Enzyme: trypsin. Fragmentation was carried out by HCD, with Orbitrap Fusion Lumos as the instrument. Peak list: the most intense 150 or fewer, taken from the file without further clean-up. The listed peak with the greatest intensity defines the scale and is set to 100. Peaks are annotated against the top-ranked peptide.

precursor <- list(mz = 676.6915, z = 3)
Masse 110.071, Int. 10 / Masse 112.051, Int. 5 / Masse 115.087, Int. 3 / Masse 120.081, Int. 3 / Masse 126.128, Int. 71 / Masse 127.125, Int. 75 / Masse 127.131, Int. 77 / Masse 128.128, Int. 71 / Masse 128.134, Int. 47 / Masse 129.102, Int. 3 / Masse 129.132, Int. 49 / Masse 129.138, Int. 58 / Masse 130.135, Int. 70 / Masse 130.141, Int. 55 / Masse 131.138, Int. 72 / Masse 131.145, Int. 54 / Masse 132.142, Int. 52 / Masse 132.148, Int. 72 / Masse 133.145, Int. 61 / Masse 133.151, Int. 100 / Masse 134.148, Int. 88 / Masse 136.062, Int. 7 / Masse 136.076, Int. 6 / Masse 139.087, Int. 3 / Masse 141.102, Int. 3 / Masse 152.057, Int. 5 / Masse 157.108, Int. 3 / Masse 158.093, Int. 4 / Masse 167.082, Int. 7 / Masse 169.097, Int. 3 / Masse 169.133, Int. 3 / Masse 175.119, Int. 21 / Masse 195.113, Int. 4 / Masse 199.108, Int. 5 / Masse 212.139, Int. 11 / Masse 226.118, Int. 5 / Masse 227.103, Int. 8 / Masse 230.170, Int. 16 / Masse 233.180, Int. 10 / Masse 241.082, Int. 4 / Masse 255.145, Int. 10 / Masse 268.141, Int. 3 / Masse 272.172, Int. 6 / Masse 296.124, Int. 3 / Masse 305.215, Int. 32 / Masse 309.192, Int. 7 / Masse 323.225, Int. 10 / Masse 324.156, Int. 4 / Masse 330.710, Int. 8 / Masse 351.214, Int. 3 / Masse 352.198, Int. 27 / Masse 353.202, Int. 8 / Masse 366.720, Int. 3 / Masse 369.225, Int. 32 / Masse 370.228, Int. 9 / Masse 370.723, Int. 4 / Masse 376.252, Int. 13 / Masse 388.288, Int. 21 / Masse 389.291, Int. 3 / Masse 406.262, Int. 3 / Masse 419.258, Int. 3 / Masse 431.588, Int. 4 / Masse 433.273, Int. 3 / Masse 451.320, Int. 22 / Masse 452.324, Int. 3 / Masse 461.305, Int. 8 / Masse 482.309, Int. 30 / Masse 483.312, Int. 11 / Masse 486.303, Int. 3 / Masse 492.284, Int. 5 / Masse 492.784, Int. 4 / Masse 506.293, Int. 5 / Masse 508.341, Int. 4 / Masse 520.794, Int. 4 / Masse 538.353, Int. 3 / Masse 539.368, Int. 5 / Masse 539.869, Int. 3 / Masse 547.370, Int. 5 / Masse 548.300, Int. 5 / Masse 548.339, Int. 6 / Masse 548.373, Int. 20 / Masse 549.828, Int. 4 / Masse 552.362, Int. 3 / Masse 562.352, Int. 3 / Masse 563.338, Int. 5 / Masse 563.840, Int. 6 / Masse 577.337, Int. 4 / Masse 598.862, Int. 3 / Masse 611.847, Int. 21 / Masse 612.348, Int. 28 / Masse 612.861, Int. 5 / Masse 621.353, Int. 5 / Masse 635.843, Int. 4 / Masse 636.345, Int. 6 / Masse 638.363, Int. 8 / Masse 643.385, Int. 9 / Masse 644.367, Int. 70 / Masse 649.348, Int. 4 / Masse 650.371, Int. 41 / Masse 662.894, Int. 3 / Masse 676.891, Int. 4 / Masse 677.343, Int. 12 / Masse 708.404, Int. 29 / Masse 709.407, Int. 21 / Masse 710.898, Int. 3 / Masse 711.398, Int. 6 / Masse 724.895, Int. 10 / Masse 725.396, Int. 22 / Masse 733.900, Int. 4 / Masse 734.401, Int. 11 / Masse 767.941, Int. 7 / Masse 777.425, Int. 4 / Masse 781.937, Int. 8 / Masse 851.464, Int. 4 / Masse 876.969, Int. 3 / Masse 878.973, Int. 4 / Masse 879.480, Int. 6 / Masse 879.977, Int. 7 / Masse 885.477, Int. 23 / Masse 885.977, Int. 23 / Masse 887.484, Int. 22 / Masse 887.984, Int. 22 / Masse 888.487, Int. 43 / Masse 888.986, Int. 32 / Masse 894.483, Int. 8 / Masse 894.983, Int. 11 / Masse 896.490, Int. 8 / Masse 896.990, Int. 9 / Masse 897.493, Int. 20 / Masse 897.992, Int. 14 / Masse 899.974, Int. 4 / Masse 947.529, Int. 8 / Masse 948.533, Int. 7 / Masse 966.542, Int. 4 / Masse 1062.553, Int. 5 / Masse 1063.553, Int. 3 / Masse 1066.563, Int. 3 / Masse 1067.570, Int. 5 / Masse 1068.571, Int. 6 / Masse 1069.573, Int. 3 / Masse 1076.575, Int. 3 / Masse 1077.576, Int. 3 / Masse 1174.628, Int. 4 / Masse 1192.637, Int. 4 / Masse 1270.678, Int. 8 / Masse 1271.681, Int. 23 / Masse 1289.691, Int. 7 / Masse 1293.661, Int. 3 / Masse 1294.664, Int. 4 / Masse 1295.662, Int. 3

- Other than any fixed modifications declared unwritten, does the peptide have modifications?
  Yes. On the peptide: a TMTpro tag on the N-terminus and phosphorylation on S9.

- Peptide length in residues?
  15 residues in total.

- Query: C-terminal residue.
  Arginine [R].

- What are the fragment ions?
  {"175.12": "y1 +R", "272.17": "y2 +P", "369.23": "y3 +P", "482.31": "y4 +L", "708.40": "y6 +PE", "376.25": "b1 +(+304.21)-A", "330.71": "b3(2+) +QR", "492.28": "b6(2+) +PPE", "520.79": "b7(2+) +G", "577.34": "b8(2+) +L", "157.11": "y1-H2O", "158.09": "y1-NH3", "255.15": "y2-NH3", "351.21": "y3-H2O", "352.20": "y3-NH3", "777.43": "y7-H3PO4", "947.53": "y9-H3PO4", "1076.58": "y10-H3PO4", "1270.68": "y12-H3PO4", "635.84": "y12-H3PO4(2+)", "486.30": "b2-H2O", "643.39": "b3-NH3", "370.72": "b4-NH3(2+)", "966.54": "b6-NH3", "611.85": "b9-H3PO4(2+)", "724.90": "b11-H3PO4(2+)", "324.16": "int PPE", "305.22": "whole tag", "126.13": "tag reporter", "127.13": "tag reporter", "127.13": "tag reporter", "128.13": "tag reporter", "128.13": "tag reporter", "129.13": "tag reporter", "129.14": "tag reporter", "130.14": "tag reporter", "130.14": "tag reporter", "131.14": "tag reporter", "131.15": "tag reporter", "132.14": "tag reporter", "132.15": "tag reporter", "133.15": "tag reporter", "133.15": "tag reporter", "134.15": "tag reporter", "353.20": "y3-NH3+i", "370.23": "y3+i", "483.31": "y4+i", "492.78": "b6(2+)+i", "612.35": "b9-H3PO4(2+)+i", "636.35": "y12-H3PO4(2+)+i", "709.41": "y6+i", "948.53": "y9-H3PO4+i", "1077.58": "y10-H3PO4+i"}

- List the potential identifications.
  (+304.21)-AQRPPEGLS(+79.97)PELPPR
ID confidence: 99%

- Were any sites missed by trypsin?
  Missed sites: 0.

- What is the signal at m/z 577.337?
  m/z 577.337 corresponds to b8(2+), i.e. the first 8 residues (AQRPPEGL), charge 2+.

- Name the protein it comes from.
  Serine/threonine-protein kinase LMTK3 (LMTK3, Q96Q04), residues 224 to 238.